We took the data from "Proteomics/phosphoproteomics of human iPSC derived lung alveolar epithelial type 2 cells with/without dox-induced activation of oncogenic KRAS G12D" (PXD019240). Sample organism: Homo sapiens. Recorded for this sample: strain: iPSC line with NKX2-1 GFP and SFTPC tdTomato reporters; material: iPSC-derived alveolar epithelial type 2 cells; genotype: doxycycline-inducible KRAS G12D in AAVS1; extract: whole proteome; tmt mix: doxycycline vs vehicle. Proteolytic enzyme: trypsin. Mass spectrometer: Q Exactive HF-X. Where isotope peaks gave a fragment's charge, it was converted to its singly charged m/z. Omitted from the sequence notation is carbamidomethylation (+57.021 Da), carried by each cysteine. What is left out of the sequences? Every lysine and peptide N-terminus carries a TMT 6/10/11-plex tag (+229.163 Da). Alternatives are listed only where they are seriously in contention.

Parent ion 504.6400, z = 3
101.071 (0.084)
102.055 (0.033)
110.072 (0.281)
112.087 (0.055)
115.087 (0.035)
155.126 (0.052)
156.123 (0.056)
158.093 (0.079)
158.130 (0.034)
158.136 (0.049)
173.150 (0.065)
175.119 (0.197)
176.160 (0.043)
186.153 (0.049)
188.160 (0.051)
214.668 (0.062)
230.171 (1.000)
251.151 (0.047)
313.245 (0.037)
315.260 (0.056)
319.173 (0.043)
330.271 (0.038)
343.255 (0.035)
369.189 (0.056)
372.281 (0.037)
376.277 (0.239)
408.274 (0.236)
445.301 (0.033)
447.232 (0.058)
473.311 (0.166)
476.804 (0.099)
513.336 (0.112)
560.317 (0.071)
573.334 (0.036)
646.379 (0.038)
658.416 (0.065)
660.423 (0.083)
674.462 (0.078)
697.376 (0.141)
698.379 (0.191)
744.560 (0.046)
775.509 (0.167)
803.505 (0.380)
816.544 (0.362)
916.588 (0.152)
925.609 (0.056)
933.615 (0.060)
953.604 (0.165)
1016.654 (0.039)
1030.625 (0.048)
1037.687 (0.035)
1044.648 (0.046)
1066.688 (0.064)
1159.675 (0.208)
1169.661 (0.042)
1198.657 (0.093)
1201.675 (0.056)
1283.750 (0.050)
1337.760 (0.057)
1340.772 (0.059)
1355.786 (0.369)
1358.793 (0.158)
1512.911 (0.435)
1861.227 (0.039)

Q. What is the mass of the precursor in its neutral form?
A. It comes to 1510.898 Da, via (m/z − 1.00728) × 3.

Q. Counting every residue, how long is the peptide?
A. 9 residues.

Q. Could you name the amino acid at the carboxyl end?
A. R = arginine.

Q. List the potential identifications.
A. IKDHLQSGR [99%]

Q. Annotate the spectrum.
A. imm Q = 101.07, imm H = 110.07, imm R-NH3 = 112.09, y1-NH3 = 158.09, y1 = 175.12, whole tag = 230.17, a1 = 315.26, y3 = 319.17, b1 = 343.26, b3++ = 408.27, y4 = 447.23, b4++ = 476.80, y5 = 560.32, y6 = 697.38, y8 = 1169.66

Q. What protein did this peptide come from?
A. ATP-dependent RNA helicase DDX50 (DDX50, Q9BQ39), residues 270 to 278.